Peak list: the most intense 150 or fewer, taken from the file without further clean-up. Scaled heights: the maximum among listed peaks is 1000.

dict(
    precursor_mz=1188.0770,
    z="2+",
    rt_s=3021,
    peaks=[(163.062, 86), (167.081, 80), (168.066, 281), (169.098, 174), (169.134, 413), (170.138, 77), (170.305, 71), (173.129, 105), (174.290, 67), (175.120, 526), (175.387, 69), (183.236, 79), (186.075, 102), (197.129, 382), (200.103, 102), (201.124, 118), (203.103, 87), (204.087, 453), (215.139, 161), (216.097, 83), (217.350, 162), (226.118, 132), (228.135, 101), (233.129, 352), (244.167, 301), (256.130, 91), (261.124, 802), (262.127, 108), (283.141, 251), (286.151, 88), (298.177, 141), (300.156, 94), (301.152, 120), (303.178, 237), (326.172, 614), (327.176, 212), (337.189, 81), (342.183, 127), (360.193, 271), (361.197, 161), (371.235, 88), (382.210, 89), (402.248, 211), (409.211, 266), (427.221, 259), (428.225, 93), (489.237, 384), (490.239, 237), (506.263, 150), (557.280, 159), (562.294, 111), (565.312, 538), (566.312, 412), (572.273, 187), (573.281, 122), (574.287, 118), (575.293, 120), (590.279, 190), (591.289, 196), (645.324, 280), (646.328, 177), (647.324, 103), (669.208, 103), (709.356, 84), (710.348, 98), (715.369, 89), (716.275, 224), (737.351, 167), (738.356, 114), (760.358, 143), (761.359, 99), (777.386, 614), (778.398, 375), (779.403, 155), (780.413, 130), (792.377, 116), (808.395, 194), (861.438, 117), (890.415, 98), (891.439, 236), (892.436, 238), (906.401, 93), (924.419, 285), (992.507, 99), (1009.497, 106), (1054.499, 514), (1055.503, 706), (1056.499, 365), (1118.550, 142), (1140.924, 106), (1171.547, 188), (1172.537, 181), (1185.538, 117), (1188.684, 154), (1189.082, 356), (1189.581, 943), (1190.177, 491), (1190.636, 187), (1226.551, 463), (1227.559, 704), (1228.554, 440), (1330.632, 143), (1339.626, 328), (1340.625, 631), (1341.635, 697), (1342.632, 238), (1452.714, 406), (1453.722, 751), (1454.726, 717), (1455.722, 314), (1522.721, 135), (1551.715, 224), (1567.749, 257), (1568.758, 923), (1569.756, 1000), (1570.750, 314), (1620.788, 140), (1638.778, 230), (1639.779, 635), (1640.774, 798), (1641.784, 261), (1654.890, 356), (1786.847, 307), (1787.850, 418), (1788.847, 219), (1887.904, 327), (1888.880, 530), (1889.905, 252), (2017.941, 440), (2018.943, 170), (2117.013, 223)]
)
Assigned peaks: y1 +R 175.12, y2 +Q 303.18, y3 +V 402.25, y4 +Y 565.31, y6 +PD 777.39, y7 +N 891.44, y8 +Y 1054.50, y10 +GD 1226.55, y11 +L 1339.63, y12 +L 1452.71, y13 +D 1567.75, y14 +A 1638.78, b2 +YP 261.12, b3 +V 360.19, b4 +E 489.24, b5 +T 590.28, b6 +F 737.35, b7 +A 808.40, y2-17 286.15, y6-17 760.36, y14-18 1620.79, b3-18 342.18, b5-18 572.27, a2 233.13, a6 709.36, internal ADL 300.16, internal PVE 326.17, internal PVET 427.22, internal PVETF 574.29, internal PVETFA 645.32, b2 13C 262.13, internal PVE 13C 327.18, internal PVET 13C 428.23, b4 13C 490.24, y4 13C 566.31, b5-18 13C 573.28, internal PVETFA 13C 646.33, b6 13C 738.36, y6-17 13C 761.36, y7 13C 892.44
Top candidate: YPVETFADLLGDYNPDYVQR
Match confidence: very high, 99%
Calculated monoisotopic mass: 2374.1117 Da
Error: +11.7 ppm
Intensity explained: 31%
Bond coverage: 16 of 19
Source protein: Vitellogenin A (VgA, A0A1L5LBJ0)
Protein positions: 90-109
Precursor neutral mass: 2374.139 Da
Order taken from the database: Y1-P2, G11-D12, P15-D16

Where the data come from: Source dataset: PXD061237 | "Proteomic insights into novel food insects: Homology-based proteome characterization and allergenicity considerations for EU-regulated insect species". Recorded for this sample: material: dried whole insect powder. Protease: trypsin. Note that the instrument was Q Exactive HF.